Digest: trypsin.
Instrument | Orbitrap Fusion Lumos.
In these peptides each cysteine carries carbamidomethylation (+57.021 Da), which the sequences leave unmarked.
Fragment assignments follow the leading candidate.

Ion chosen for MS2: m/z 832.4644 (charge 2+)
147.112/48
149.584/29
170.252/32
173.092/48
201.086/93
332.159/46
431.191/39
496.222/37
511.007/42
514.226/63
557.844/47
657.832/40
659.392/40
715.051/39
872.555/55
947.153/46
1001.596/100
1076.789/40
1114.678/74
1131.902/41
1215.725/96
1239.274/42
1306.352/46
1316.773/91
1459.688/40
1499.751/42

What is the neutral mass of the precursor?
Mass (neutral) 1662.914 Da, computed as (m/z − 1.00728) × 2.

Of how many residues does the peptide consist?
A total of 14 residues.

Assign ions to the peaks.
147.112: y1, 872.555: y7, 1001.596: y8, 1114.678: y9, 557.844: y9++, 1215.725: y10, 1316.773: y11, 201.086: b2, 431.191: b4-H2O, 173.092: a2

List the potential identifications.
EAFTTIENEKIKLK
Assignment confidence: very high, 99%

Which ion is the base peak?
The peak at m/z 1001.596 is the ion y8, which here means the last 8 residues (ENEKIKLK), charge 1+.

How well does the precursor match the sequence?
Since the calculated m/z is 832.4669, the error works out to -3.0 ppm.

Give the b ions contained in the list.
b2.